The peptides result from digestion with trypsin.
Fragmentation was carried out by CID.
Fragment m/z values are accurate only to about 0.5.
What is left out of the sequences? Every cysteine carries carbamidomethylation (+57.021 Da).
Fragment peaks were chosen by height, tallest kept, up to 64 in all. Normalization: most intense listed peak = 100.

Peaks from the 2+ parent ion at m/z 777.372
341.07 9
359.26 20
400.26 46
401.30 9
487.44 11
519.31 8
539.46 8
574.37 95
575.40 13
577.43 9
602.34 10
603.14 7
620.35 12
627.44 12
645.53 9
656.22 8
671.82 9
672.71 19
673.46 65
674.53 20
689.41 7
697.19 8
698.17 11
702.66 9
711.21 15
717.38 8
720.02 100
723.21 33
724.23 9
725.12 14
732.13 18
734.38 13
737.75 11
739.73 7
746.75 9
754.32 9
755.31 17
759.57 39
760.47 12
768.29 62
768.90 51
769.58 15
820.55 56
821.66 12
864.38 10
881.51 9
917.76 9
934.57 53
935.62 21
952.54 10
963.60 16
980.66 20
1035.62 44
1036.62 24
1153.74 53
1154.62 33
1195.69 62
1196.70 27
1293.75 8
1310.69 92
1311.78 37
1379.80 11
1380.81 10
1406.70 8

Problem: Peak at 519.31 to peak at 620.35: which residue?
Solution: The difference is 101.04, which corresponds to threonine (T), residue mass 101.05.

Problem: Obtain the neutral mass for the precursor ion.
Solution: The expression (m/z − 1.00728) × 2 evaluates to 1552.729 Da.

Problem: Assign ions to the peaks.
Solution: 487.44 -> y4, 574.37 -> y5, 673.46 -> y6, 820.55 -> y7, 934.57 -> y8, 1035.62 -> y9, 1195.69 -> y10, 1310.69 -> y11, 656.22 -> y11^2, 720.02 -> y12^2, 519.31 -> b4, 620.35 -> b5, 734.38 -> b6, 881.51 -> b7, 1379.80 -> b12, 602.34 -> b5-18, 717.38 -> b6-17, 864.38 -> b7-17, 359.26 -> b3 or y3, 768.29 -> p-18^2, 575.40 -> y5 isotope, 674.53 -> y6 isotope, 821.66 -> y7 isotope, 935.62 -> y8 isotope, 1036.62 -> y9 isotope, 1196.70 -> y10 isotope, 1311.78 -> y11 isotope, 1380.81 -> b12 isotope

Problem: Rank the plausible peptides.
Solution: DKDCTNFVSQALR
Estimated probability: 99%

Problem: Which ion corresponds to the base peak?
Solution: m/z 720.02 is assigned as y12^2, that is, the last 12 residues (KDCTNFVSQALR), charge 2+.